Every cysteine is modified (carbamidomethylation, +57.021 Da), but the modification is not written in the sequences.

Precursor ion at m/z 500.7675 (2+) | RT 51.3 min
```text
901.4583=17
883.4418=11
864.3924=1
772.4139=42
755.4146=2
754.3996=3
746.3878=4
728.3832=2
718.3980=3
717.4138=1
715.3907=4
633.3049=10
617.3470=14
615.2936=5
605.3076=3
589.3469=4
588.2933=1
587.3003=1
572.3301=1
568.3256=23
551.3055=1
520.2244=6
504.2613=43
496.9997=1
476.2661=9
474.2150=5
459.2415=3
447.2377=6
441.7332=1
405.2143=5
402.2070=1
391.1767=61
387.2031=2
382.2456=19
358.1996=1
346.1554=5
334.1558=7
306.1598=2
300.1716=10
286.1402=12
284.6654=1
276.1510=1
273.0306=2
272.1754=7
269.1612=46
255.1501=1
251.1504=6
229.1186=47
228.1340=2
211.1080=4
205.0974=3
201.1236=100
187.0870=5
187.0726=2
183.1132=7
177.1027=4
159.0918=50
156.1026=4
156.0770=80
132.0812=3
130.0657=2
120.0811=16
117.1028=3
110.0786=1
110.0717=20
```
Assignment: VQ(deam)GFWLIH
Assignment confidence: 0.99
Modified residues: deamidation on Q2
Chemical formula: C50H69N11O11
Calculated mass: 999.5178 Da
Precursor mass error: +2.6 ppm
Explained intensity: 82%
Protein: Deoxyribonuclease-2-beta (DNASE2B, Q8WZ79)
Position in protein: 136-143
Protein's organism: Homo sapiens
Order not fixed by the main ion series: none
Assigned peaks:
110.0717 → imm H
120.0811 → imm F
156.0770 → y1
159.0918 → imm W
177.1027 → GF-CO internal
187.0726 → Q(deam)G internal
201.1236 → a2
205.0974 → GF internal
211.1080 → b2-H2O
229.1186 → b2
251.1504 → y2-H2O
269.1612 → y2
272.1754 → WL-CO internal
284.6654 → y4++
286.1402 → b3
300.1716 → WL internal
306.1598 → FW-CO internal
334.1558 → FW internal
358.1996 → y5++
382.2456 → y3
391.1767 → GFW internal
447.2377 → FWL internal
504.2613 → GFWL internal
568.3256 → y4
715.3907 → y5
772.4139 → y6
901.4583 → y7

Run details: The sample is from Homo sapiens. Acquired with HCD fragmentation.